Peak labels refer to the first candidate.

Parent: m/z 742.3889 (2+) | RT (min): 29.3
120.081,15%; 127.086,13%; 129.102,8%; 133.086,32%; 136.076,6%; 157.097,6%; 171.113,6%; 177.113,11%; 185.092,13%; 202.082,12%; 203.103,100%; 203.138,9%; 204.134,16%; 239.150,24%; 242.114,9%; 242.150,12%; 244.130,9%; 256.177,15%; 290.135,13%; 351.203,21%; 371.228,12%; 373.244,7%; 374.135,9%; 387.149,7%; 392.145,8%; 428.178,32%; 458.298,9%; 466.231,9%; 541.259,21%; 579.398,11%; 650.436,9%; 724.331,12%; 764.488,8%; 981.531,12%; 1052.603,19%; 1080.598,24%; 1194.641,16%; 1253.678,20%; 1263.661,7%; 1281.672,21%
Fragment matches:
129.10  int. GV-CO
157.10  int. GV
185.09  y2-H2O+
202.08  int. NS
203.10  y2+
239.15  b2-NH3+
256.18  b2+
290.14  y3+
387.15  y4-NH3+
579.40  b5+
650.44  b6+
981.53  b9+
1052.60  a10+
1080.60  b10+
1194.64  b11+
1253.68  a12+
1263.66  b12-H2O+
1281.67  b12+
Candidates, best first:
1. VRPLLANC(+57.02)GVNSPS [near certain, 99%]
Mods: carbamidomethylation on C8
Error: +1.3 ppm
Observed mass: 1482.763 Da
Residues whose order the peaks leave open: V1-R2, P3-L5, N7-G9, P13-S14

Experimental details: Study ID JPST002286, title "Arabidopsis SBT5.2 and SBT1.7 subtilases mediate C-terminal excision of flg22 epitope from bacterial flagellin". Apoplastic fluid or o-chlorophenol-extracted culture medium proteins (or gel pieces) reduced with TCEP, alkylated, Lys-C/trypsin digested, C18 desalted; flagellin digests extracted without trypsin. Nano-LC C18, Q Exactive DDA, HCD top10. Experimental condition: organism: Arabidopsis thaliana; strain: Columbia; material: leaf apoplastic fluid; genotype: wild type; extract: Lys-C/trypsin digest. Protease used: trypsin. Instrument: Q Exactive (fragmentation by HCD).